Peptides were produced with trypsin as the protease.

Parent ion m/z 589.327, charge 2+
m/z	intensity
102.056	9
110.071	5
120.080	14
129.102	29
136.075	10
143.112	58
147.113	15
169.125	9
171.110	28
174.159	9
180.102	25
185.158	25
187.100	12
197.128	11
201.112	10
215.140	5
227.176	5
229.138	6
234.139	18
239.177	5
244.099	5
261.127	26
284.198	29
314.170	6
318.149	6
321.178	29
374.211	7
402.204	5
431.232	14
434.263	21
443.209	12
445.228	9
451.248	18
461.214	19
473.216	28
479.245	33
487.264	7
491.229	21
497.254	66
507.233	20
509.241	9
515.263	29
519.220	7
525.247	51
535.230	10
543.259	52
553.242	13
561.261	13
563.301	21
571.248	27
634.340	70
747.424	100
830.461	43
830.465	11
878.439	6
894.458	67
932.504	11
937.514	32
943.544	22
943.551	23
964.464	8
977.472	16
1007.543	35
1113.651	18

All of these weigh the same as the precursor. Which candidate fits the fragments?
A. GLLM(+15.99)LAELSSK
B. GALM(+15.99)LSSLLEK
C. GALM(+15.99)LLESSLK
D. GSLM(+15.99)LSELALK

Option A: GLLM(+15.99)LAELSSK.

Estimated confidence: 0.99
Matched peaks:
* 147.113 = y1 +K
* 321.178 = y3 +SS
* 434.263 = y4 +L
* 563.301 = y5 +E
* 634.340 = y6 +A
* 747.424 = y7 +L
* 374.211 = y7^2
* 894.458 = y8 +M(+15.99)
* 1007.543 = y9 +L
* 171.110 = b2 +GL
* 284.198 = b3 +L
* 431.232 = b4 +M(+15.99)
* 129.102 = y1-H2O
* 830.461 = y8-CH4SO
* 943.544 = y9-CH4SO
* 314.170 = LAE internal
* 102.056 = imm E